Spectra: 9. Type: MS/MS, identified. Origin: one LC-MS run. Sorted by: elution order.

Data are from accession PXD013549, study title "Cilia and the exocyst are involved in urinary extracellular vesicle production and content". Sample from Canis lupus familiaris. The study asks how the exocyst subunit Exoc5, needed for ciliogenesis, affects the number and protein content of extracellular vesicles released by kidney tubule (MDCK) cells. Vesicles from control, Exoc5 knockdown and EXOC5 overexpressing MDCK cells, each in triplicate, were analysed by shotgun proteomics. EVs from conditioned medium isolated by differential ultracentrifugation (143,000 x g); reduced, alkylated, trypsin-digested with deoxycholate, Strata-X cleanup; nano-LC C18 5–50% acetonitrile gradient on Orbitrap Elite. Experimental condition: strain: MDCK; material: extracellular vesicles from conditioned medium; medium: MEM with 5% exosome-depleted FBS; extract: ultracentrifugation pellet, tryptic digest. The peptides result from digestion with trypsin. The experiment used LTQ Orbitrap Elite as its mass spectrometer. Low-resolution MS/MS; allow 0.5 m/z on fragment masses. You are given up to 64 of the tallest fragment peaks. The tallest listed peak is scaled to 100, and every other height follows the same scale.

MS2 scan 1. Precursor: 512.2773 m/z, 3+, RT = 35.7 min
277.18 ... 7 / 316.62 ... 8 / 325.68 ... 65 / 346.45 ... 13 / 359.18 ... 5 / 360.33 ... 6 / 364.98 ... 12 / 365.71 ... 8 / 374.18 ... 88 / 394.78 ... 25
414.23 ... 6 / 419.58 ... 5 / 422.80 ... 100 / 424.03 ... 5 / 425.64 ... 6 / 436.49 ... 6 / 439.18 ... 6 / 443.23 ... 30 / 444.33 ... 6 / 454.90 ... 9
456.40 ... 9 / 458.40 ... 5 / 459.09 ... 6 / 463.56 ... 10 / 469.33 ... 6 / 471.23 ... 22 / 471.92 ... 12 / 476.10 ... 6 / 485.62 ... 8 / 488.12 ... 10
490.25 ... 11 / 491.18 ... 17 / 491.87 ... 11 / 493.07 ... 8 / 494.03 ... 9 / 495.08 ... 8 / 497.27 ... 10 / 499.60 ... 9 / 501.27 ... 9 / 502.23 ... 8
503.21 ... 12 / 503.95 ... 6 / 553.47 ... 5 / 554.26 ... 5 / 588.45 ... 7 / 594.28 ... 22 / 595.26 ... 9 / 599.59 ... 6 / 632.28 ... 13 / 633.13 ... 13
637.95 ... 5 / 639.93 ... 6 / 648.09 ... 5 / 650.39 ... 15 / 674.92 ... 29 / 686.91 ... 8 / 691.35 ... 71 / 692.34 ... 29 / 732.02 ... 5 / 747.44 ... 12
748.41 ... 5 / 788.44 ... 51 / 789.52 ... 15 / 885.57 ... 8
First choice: SRDPPPPPPPPPQR - 99%
Matched intensity: 66%
Precursor neutral mass: 1533.810 Da
Peak identities:
mz,ion
277.18,b5++
325.68,b6++
346.45,y6++
359.18,b3+
374.18,b7++
394.78,y7++
422.80,b8++
439.18,b4-NH3+
443.23,y8++
456.40,b4+
471.23,b9++
491.87,y9++
497.27,y4+
594.28,y5+
595.26,y5+ iso1
632.28,b6-H2O+
650.39,b6+
691.35,y6+
692.34,y6+ iso1
747.44,b7+
748.41,b7+ iso1
788.44,y7+
789.52,y7+ iso1
885.57,y8+

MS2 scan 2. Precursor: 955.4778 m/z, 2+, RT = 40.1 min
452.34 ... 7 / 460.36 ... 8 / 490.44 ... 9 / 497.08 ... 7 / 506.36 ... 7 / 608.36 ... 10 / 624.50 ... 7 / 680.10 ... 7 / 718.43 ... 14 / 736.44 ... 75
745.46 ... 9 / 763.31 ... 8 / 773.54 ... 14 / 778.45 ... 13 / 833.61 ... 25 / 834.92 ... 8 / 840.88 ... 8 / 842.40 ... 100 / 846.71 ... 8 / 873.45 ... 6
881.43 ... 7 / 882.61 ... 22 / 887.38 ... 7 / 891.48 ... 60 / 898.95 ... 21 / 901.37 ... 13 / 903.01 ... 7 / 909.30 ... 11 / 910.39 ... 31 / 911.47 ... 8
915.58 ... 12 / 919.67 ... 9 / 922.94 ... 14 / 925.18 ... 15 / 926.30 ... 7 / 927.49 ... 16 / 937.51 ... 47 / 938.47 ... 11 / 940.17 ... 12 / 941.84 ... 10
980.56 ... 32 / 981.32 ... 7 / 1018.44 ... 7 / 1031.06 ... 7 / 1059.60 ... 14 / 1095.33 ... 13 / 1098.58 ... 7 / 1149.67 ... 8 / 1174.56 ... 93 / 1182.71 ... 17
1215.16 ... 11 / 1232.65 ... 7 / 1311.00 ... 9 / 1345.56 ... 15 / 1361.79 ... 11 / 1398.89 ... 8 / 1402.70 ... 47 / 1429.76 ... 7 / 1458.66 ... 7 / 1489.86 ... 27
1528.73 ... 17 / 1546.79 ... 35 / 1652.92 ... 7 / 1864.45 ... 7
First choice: IIHGSGYSDEDKRGFTK - 95%
Matched intensity: 55%
Precursor neutral mass: 1908.941 Da
Peak identities:
mz,ion
452.34,y4+
490.44,b5-H2O+
608.36,y5+
718.43,y6-H2O+
736.44,y6+
745.46,y13++
833.61,y7-H2O+ or y15-H2O++
842.40,y15++
882.61,b16++
898.95,y16++
980.56,y8+
1059.60,b10+
1095.33,y9+
1174.56,b11+
1182.71,y10+
1345.56,y11+
1402.70,y12+
1458.66,b13+
1489.86,y13+
1528.73,y14-H2O+
1546.79,y14+

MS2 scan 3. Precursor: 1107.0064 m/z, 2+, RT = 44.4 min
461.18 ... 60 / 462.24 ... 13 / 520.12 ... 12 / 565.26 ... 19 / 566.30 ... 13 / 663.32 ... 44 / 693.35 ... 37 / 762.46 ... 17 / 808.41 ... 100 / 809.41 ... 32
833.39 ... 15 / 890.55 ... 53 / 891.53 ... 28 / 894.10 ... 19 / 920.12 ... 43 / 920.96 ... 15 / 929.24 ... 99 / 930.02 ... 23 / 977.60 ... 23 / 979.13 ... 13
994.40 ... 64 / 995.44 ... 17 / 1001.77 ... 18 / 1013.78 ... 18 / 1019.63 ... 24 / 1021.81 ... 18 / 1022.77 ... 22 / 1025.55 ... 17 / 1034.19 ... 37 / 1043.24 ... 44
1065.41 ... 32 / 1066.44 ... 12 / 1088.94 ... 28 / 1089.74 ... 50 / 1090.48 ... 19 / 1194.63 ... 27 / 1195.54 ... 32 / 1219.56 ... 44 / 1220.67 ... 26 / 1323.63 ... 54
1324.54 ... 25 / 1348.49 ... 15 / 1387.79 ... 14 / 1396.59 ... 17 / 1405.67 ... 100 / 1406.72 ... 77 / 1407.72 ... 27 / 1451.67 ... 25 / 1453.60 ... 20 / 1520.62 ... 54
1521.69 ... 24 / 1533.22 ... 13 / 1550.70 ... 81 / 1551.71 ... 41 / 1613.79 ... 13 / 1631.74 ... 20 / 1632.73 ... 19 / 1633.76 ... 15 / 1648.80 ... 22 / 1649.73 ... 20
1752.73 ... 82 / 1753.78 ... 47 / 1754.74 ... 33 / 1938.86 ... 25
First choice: GIADAHQDGEAEEGAVSDGEKK - 99%
Matched intensity: 74%
Precursor neutral mass: 2211.998 Da
Peak identities:
mz,ion
461.18,y4+
462.24,y4+ iso1
565.26,b6+
663.32,y6+
693.35,b7+
762.46,y7+
808.41,b8+
809.41,b8+ iso1
833.39,y8+
890.55,y9+
891.53,y9+ iso1
929.24,y18++
977.60,y19-H2O++
994.40,b10+
995.44,b10+ iso1
1019.63,y10+
1034.19,b21++
1065.41,b11+
1066.44,b11+ iso1
1194.63,b12+
1219.56,y12+
1220.67,y12+ iso1
1323.63,b13+
1324.54,b13+ iso1
1348.49,y13+
1405.67,y14+
1406.72,y14+ iso1
1451.67,b15+
1520.62,y15+
1521.69,y15+ iso1
1550.70,b16+
1551.71,b16+ iso1
1631.74,y16-NH3+
1632.73,y16-NH3+ iso1
1648.80,y16+
1649.73,y16+ iso1
1752.73,b18+
1753.78,b18+ iso1
1938.86,b20+

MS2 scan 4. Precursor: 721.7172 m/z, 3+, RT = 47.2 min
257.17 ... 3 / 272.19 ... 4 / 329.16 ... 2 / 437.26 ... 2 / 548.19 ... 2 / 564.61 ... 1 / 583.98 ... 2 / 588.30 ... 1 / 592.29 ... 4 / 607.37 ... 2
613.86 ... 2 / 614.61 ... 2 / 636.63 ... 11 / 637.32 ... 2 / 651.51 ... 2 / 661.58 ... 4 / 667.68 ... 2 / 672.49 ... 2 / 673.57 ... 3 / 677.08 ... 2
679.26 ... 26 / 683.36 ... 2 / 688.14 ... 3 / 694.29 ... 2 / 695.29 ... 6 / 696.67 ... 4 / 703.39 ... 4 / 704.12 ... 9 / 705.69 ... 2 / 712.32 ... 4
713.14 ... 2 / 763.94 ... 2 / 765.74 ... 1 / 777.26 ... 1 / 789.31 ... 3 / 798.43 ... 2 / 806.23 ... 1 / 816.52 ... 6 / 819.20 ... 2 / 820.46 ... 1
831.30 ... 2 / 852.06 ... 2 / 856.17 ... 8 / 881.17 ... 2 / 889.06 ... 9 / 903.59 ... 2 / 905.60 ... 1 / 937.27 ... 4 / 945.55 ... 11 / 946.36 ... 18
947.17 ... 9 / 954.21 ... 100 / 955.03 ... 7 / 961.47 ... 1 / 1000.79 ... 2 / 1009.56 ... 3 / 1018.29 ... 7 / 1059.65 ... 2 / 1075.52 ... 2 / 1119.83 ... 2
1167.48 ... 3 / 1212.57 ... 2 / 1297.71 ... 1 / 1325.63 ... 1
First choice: KKPVVSAQLHGGGDQEAWQK - 99%
Matched intensity: 40%
Protein: Cytosol aminopeptidase (LAP3, A0A8C0M6L4)
Species: Canis lupus
Precursor neutral mass: 2162.130 Da
Peak identities:
mz,ion
257.17,b2+
636.63,y18+++
688.14,b14++
789.31,y6+
816.52,b16++
852.06,b17++
856.17,y16++
954.21,y18++
1075.52,y10+

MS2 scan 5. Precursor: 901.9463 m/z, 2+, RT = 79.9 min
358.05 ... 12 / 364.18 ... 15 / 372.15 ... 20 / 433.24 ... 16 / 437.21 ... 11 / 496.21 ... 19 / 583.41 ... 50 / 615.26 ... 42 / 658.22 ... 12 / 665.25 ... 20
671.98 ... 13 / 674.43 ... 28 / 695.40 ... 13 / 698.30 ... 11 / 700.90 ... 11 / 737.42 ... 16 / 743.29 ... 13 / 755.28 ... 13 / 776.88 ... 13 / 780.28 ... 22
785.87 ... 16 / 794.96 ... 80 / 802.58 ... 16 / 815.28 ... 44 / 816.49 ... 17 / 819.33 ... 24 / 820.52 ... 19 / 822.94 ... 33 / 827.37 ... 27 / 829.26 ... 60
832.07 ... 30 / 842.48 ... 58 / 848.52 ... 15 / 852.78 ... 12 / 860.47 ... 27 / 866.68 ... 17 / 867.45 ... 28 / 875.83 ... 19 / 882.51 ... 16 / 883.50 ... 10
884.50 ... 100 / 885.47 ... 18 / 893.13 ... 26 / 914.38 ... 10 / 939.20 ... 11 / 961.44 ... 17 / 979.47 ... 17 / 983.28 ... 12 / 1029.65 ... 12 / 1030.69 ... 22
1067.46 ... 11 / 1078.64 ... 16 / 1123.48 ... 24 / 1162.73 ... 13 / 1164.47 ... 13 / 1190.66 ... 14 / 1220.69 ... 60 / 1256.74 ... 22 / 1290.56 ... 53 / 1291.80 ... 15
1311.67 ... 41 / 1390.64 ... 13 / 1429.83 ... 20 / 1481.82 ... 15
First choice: VDINAPDVHGSDWHLK - 99%
Matched intensity: 32%
Protein: AHNAK nucleoprotein (AHNAK, A0A8C0MJ24)
Species: Canis lupus
Precursor neutral mass: 1801.878 Da
Peak identities:
mz,ion
496.21,b5-NH3+
583.41,y4+
698.30,y5+
794.96,y14++
829.26,b15++
842.48,y7+
852.78,y15++
893.13,parent-H2O++
961.44,b9+
979.47,y8+
1078.64,y9+
1220.69,b12+
1290.56,y11+

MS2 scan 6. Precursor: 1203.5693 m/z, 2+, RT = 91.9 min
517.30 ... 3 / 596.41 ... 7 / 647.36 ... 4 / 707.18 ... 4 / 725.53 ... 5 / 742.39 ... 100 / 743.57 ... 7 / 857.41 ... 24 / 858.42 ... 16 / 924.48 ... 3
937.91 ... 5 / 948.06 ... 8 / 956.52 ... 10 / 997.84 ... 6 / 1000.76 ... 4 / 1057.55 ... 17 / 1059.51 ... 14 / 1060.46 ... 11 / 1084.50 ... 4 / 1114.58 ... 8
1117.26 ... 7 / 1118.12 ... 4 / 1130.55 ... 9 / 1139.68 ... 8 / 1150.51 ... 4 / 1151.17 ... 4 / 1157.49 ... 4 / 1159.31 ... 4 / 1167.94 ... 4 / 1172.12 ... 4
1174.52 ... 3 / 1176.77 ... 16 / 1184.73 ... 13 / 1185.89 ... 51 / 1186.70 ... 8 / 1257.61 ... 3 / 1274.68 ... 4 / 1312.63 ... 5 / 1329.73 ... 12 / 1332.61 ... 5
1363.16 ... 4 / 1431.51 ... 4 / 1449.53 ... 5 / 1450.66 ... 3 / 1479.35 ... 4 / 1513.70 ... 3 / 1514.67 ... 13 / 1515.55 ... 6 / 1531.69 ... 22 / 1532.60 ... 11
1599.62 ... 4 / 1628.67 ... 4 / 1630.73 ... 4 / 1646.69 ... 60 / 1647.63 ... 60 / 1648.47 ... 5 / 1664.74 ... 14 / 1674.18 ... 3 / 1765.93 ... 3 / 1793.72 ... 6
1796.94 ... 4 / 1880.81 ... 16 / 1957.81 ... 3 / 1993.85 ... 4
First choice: QHFISFDSDQSGTVDPQELQK - 99%
Matched intensity: 65%
Protein: EF-hand domain-containing protein (SRI, A0A8C0MIJ2)
Species: Canis lupus
Precursor neutral mass: 2405.124 Da
Peak identities:
mz,ion
517.30,y4+
596.41,b5-NH3+
742.39,y6+
743.57,y6+ iso1
857.41,y7+ or b7-H2O+
956.52,y8+
1057.55,y9+
1059.51,b9-H2O+
1114.58,y10+
1130.55,b20++ or y20-H2O++
1139.68,y20++
1274.68,b11-H2O+
1312.63,y12-NH3+
1329.73,y12+
1332.61,b12-NH3+
1450.66,b13+
1513.70,y14-H2O+
1514.67,y14-NH3+
1515.55,y14-NH3+ iso1
1531.69,y14+
1532.60,y14+ iso1
1628.67,y15-H2O+
1646.69,y15+
1647.63,y15+ iso1
1664.74,b15+
1793.72,y16+
1880.81,y17+
1993.85,y18+

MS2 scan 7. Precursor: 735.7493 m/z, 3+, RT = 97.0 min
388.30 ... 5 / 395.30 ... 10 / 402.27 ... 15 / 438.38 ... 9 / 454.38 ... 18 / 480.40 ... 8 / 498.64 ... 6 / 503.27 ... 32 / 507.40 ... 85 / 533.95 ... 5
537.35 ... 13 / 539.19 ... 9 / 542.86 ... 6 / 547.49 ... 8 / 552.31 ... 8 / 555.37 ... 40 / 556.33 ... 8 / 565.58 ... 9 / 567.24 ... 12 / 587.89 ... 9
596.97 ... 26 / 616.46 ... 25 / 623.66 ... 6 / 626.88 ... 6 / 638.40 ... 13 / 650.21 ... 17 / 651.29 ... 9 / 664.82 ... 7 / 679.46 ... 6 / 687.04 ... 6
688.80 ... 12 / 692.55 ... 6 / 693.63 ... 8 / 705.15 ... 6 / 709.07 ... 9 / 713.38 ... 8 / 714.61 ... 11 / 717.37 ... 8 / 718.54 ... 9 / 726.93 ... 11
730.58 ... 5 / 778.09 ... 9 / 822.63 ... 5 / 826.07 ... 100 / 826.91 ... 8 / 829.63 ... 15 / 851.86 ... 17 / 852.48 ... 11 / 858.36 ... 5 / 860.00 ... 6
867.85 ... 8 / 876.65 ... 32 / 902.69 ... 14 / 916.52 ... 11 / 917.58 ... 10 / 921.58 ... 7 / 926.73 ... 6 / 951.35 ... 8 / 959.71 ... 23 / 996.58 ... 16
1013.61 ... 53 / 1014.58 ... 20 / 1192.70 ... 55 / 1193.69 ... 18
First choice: KILVTPPQEDAPSVNITNIR - 99%
Matched intensity: 70%
Protein: transketolase (TKT, A0A8P0P403)
Species: Canis lupus
Precursor neutral mass: 2204.226 Da
Peak identities:
mz,ion
402.27,y3+
454.38,b4+
503.27,y4+
507.40,y9++
533.95,y10-H2O++
537.35,b5-H2O+
542.86,y10++
552.31,b10-H2O++
555.37,b5+
556.33,b5+ iso1
587.89,b11-H2O++
596.97,b11++
616.46,y5+
664.82,y12++
688.80,b13++
713.38,y6-NH3+
730.58,y6+
826.07,y15++
829.63,y7+
851.86,b16++
876.65,y16++
902.69,b17++
916.52,y8+
959.71,b18++
996.58,y9-NH3+
1013.61,y9+
1014.58,y9+ iso1
1192.70,b11+
1193.69,b11+ iso1

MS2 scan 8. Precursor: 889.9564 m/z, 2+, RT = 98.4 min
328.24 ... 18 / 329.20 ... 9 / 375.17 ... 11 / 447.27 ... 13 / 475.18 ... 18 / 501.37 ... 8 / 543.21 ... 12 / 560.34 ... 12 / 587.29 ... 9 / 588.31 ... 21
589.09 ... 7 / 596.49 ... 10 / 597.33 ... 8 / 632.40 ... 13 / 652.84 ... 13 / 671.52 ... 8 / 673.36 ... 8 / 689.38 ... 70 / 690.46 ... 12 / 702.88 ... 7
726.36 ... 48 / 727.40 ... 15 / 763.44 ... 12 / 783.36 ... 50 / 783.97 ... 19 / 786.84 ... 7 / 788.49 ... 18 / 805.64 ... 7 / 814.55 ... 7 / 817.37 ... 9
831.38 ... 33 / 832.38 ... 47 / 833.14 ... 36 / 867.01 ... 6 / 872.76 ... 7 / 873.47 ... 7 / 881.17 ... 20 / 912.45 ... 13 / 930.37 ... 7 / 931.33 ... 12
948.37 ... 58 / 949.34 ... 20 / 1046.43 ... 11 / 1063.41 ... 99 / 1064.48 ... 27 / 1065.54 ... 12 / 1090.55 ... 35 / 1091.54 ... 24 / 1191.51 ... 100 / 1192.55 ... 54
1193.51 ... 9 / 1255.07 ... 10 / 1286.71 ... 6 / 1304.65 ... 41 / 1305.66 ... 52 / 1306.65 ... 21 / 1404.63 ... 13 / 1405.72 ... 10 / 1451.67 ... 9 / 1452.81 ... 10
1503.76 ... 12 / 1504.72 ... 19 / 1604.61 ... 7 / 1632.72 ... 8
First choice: DVLFLKDC(+57.02)VGQEVEK - 99%
Matched intensity: 75%
Protein: Phosphoglycerate kinase (PGK1, A0A8C0Z0D9)
Species: Canis lupus
Precursor neutral mass: 1777.898 Da
Peak identities:
mz,ion
328.24,b3+
375.17,y3+
447.27,a4+
475.18,b4+
560.34,a5+
587.29,y10-H2O++
588.31,b5+
596.49,y10++
632.40,y5+
652.84,y11++
689.38,y6+
690.46,y6+ iso1
702.88,b12++
726.36,y12++
783.36,y13++
788.49,y7+
814.55,b7-NH3+
831.38,b7+
832.38,y14++
881.17,parent-H2O++
930.37,y8-H2O+
931.33,y8-NH3+
948.37,y8+
949.34,y8+ iso1
1046.43,y9-NH3+
1063.41,y9+
1064.48,y9+ iso1
1090.55,b9+
1091.54,b9+ iso1
1191.51,y10+
1192.55,y10+ iso1
1286.71,y11-H2O+
1304.65,y11+
1404.63,b12+
1405.72,b12+ iso1
1451.67,y12+
1452.81,y12+ iso1
1503.76,b13+
1632.72,b14+

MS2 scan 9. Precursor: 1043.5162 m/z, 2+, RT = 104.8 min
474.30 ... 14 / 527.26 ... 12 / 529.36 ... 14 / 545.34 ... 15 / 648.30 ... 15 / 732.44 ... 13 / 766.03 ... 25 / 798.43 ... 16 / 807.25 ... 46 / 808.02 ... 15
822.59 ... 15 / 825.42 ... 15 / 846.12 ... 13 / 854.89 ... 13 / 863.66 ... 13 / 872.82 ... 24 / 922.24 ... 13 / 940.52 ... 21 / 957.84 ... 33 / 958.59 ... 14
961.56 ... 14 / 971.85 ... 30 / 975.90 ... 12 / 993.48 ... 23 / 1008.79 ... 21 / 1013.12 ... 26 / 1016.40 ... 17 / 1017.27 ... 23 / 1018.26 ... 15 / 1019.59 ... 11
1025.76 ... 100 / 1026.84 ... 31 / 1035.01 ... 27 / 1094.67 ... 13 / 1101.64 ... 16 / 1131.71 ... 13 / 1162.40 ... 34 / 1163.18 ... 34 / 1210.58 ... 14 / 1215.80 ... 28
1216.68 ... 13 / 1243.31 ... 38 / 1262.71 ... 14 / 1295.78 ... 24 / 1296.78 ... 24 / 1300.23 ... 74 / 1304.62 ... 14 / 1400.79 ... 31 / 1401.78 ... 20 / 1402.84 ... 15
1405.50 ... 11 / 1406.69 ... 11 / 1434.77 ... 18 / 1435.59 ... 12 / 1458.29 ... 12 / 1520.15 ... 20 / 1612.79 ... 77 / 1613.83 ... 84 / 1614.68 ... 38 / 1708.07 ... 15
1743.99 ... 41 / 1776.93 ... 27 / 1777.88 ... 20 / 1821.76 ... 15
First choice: ATAVMPDGQFKDLSLSDYK - 99%
Matched intensity: 33%
Protein: Peroxiredoxin-1 (PRDX1, A0A8P0N7B2)
Species: Canis lupus
Precursor neutral mass: 2085.018 Da
Peak identities:
mz,ion
474.30,b5+
807.25,y14++
825.42,y7+
872.82,y15++
922.24,y16++
940.52,y8+
957.84,y17++
1215.80,y10+
1216.68,y10+ iso1
1400.79,y12+
1401.78,y12+ iso1
1612.79,y14+
1613.83,y14+ iso1
1743.99,y15+
1776.93,b17+
1777.88,b17+ iso1